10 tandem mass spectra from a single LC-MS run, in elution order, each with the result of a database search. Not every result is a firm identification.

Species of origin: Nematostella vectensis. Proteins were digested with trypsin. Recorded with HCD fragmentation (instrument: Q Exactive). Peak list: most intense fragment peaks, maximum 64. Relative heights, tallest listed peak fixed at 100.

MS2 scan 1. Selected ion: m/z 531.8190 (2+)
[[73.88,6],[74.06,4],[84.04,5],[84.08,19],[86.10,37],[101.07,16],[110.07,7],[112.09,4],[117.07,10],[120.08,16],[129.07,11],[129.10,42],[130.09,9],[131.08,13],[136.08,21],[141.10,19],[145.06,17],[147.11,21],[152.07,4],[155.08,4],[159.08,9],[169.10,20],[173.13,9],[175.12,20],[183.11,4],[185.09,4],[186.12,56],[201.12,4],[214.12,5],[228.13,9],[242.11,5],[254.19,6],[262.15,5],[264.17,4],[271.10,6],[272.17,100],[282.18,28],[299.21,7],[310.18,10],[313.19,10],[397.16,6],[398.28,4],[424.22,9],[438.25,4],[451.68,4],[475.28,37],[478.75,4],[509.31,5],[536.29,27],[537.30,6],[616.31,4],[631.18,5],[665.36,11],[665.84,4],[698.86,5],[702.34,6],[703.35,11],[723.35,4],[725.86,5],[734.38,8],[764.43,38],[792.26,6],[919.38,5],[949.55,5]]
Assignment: no reliable match

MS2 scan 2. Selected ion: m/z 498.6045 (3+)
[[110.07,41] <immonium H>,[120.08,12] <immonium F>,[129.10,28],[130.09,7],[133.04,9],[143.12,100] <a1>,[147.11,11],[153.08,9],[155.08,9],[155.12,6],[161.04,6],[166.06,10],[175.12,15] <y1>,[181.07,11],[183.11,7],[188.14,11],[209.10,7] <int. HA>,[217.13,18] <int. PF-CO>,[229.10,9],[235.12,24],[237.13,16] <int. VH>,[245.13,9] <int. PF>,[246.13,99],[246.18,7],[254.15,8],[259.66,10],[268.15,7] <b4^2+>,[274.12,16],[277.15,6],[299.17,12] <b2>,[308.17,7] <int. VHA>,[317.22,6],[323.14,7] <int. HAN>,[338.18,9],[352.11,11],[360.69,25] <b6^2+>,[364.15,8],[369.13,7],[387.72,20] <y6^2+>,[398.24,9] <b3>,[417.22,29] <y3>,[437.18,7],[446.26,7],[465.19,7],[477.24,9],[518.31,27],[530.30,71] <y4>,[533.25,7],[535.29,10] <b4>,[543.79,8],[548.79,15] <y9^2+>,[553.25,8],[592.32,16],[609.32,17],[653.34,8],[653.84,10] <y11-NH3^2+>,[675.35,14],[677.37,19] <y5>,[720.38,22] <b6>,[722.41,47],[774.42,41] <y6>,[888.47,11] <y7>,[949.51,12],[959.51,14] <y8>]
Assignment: [Carbamidomethyl]-IQVHANPFLQNR, probability 0.70

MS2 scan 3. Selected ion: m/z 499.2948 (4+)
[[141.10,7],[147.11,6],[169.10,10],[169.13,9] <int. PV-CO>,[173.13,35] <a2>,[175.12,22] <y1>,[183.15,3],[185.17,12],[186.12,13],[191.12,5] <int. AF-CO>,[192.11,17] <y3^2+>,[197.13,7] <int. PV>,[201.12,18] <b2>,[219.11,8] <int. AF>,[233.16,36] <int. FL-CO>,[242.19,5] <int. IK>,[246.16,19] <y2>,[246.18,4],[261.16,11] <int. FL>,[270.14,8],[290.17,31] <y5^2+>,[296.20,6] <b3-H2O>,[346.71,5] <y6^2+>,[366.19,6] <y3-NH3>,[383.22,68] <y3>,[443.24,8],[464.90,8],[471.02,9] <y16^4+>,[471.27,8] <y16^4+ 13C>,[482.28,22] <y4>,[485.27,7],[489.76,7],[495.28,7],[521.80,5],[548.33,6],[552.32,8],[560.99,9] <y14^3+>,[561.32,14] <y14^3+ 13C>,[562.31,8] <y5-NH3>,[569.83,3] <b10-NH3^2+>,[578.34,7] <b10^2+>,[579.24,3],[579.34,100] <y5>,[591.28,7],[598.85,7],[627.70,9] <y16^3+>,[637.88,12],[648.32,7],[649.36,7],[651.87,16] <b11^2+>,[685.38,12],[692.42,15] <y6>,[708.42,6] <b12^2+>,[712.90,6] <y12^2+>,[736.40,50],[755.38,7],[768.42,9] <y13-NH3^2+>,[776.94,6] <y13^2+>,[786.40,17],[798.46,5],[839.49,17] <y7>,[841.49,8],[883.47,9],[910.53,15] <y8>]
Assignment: ISIKQNITK[Carboxymethyl]AFLPVHAR, probability 0.65

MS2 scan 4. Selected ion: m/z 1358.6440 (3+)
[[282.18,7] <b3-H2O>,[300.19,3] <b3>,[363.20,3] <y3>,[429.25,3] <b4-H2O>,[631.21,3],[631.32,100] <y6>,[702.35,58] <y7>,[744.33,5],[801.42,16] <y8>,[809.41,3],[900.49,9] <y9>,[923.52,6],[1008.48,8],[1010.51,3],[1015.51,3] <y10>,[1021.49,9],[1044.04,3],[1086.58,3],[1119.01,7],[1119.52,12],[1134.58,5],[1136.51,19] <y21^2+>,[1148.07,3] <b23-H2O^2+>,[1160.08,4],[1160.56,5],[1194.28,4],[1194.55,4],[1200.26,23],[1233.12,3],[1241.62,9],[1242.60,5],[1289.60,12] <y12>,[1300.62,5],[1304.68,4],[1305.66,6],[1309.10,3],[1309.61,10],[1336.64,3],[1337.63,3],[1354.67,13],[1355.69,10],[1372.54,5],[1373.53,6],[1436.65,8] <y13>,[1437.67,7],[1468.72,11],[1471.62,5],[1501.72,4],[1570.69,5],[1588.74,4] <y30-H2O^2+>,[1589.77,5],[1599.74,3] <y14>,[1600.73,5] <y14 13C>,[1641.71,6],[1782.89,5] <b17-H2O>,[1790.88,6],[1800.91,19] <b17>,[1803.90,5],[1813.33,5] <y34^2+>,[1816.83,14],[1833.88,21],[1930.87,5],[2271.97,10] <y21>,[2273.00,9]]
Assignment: VLSFPSC[Carbamidomethyl]SPSKPDLTALPGTSLGC[Carbamidomethyl]YFC[Carbamidomethyl]NDVVAPGNSTR with an M+2 precursor, probability 0.90
Modifications: carbamidomethylation on C7, carbamidomethylation on C24 and carbamidomethylation on C27
Calculated monoisotopic mass: 4070.9176 Da
From protein: Ubiquitin-like modifier-activating enzyme ATG7 (NEMVEDRAFT_v1g30771, A7RFZ1)

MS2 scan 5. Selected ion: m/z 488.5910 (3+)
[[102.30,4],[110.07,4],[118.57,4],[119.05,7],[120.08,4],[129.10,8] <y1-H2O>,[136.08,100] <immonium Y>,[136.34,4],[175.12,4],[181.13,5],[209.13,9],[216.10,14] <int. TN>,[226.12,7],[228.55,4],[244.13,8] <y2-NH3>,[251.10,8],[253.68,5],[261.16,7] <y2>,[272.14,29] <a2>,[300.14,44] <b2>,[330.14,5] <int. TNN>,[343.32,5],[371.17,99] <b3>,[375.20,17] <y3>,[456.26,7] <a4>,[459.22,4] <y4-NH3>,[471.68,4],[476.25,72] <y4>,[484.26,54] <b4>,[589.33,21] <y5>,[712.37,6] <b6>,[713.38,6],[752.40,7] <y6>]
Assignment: [Delta:H(2)C(2)]-C[Carbamidomethyl]LALLDYLTNNK, probability 0.90
Modifications: an acetaldehyde adduct on the N-terminus and carbamidomethylation on C1
Calculated monoisotopic mass: 1462.7490 Da
Precursor mass error: +1.5 ppm
From protein: Vitellogenin (NEMVEDRAFT_v1g205229, A7S177)

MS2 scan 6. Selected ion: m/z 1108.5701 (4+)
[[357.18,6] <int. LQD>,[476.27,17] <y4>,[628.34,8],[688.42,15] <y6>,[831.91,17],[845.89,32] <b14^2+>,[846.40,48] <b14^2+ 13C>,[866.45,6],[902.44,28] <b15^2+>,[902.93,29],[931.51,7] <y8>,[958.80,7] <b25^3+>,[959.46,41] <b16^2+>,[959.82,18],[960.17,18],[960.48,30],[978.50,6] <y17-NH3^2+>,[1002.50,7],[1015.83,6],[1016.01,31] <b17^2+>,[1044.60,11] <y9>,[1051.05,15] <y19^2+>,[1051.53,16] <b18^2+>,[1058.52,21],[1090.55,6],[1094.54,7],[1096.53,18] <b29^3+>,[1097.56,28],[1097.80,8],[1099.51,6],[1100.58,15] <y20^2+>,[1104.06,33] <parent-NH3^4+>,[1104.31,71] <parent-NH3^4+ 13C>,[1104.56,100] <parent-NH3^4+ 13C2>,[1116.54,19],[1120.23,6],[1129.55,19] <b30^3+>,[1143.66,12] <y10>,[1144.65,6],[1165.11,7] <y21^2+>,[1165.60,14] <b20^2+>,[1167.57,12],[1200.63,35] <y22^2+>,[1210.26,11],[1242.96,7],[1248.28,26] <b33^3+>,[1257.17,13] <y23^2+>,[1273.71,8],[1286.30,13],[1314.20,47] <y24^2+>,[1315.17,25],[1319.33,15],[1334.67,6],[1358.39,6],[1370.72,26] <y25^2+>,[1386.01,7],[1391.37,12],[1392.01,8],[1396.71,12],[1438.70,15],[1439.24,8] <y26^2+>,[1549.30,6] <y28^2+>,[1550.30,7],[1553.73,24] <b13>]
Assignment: NMNANLRMQFLGYHLNIAEVGARMEGLQDVIQDIVSEIK with an M+1 precursor, probability 0.90
Modifications: none
Calculated monoisotopic mass: 4429.2345 Da
From protein: Vitellogenin (NEMVEDRAFT_v1g205229, A7S177)

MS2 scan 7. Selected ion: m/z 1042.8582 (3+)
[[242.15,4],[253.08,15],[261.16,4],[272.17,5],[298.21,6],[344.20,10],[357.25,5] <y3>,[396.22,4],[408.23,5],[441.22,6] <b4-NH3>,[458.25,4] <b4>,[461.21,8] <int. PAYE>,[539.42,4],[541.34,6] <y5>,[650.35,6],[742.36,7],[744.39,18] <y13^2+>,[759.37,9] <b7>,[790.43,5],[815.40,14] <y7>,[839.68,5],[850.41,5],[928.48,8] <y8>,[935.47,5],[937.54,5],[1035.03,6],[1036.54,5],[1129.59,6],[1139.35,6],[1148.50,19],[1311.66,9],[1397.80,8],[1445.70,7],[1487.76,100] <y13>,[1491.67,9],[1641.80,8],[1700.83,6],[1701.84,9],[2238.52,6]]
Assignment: QMVVSDVM[Oxidation]EEFLTIPAYEVLC[Carbamidomethyl]NPSPKL with an M+1 precursor, probability 0.90
Modifications: oxidation on M8 and carbamidomethylation on C21
Calculated monoisotopic mass: 3124.5171 Da
From protein: Malate synthase (NEMVEDRAFT_v1g160432, A7RM90)

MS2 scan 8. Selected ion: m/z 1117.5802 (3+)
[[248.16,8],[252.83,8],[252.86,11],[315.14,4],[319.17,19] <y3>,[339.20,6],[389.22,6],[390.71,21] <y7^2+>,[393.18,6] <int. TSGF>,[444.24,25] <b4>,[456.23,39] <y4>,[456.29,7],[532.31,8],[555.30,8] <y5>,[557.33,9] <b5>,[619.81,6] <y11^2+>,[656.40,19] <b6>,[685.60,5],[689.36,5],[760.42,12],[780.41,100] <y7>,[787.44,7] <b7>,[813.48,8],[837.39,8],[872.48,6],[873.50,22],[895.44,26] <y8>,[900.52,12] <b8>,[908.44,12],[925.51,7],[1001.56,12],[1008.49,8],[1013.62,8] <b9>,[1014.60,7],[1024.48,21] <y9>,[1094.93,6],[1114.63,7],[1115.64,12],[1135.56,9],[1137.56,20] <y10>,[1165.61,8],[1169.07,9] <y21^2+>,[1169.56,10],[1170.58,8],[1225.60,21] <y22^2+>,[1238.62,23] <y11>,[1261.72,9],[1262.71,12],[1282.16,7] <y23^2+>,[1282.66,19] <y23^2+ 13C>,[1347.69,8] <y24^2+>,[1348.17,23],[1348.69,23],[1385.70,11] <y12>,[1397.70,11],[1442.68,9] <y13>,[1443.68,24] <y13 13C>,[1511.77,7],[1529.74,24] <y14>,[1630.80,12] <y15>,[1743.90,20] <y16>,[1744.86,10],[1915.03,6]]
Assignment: SLKDLVMLLYETSLLTSGFTLEDPQVHSGR with an M+1 precursor, probability 0.99
Modifications: none
Calculated monoisotopic mass: 3348.7275 Da
From protein: Histidine kinase/HSP90-like ATPase domain-containing protein (NEMVEDRAFT_v1g178640, A7RJ66)

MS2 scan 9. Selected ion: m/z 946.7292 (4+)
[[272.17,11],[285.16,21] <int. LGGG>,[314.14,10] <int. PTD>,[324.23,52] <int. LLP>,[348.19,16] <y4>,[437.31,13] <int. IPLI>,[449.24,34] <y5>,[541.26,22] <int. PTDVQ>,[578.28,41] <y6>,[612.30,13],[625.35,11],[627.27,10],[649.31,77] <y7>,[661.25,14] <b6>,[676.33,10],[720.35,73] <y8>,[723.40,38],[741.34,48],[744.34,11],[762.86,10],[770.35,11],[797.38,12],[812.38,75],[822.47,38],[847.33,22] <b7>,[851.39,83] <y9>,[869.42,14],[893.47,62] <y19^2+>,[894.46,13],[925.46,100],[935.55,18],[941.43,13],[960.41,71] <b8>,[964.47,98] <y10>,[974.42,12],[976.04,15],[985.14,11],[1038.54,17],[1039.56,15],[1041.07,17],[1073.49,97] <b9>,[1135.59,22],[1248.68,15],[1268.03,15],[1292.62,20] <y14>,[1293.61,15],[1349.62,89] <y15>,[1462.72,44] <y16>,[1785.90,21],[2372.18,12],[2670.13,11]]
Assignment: AVEDMDWLLPTDVQAEAIPLILGGGDVLMAAETGSGK with an M+1 precursor, probability 0.90
Modifications: none
Calculated monoisotopic mass: 3781.8794 Da
From protein: ATP-dependent RNA helicase (NEMVEDRAFT_v1g199320, A7RMK9)

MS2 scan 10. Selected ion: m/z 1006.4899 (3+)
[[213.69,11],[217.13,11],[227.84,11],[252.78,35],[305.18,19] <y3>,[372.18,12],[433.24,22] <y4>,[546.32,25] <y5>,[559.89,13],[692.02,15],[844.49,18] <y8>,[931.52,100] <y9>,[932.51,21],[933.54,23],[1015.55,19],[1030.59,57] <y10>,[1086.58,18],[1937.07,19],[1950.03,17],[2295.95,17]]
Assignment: EMGPFEEVFAGLEEM[Oxidation]NSAVSNALIQSAK with an M+3 precursor, probability 0.30 / EM[Oxidation]GPFEEVFAGLEEMNSAVSNALIQSAK with an M+3 precursor, probability 0.25